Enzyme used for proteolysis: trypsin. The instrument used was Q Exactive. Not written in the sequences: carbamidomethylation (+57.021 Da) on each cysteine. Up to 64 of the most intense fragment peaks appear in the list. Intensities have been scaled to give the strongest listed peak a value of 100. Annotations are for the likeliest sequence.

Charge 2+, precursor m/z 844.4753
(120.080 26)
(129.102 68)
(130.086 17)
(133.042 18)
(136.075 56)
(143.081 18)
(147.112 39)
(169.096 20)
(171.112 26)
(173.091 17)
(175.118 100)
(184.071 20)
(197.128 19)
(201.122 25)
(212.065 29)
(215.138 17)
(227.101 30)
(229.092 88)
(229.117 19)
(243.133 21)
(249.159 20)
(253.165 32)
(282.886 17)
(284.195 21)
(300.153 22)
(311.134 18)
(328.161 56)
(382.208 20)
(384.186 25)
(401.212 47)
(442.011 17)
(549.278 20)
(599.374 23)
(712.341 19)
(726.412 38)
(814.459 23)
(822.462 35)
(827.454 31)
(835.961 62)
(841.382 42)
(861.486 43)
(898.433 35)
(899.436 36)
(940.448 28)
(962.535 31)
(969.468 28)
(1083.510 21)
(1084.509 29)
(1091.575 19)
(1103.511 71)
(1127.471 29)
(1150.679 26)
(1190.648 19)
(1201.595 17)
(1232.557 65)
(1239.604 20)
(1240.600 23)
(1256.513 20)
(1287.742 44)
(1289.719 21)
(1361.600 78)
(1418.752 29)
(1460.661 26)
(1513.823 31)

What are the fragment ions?
175.118 → y1
253.165 → b2-17
382.208 → b3-17
384.186 → y3-17
401.212 → y3
726.412 → b6
827.454 → b7
835.961 → prec-17^2+
861.486 → y7
962.535 → y8
1091.575 → y9
1150.679 → b10
1190.648 → y10
1287.742 → b11
1289.719 → y11
1418.752 → y12
1513.823 → b13

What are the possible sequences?
LREVVETPLLHPER (confident, 99%)
Apparently also in the isolation window: GLLYGVNAGPQESPQR/2 at m/z 843.44, with b2 171.112, b3 284.195, y8 898.433, y9 969.468, y10 1083.510, y12 1239.604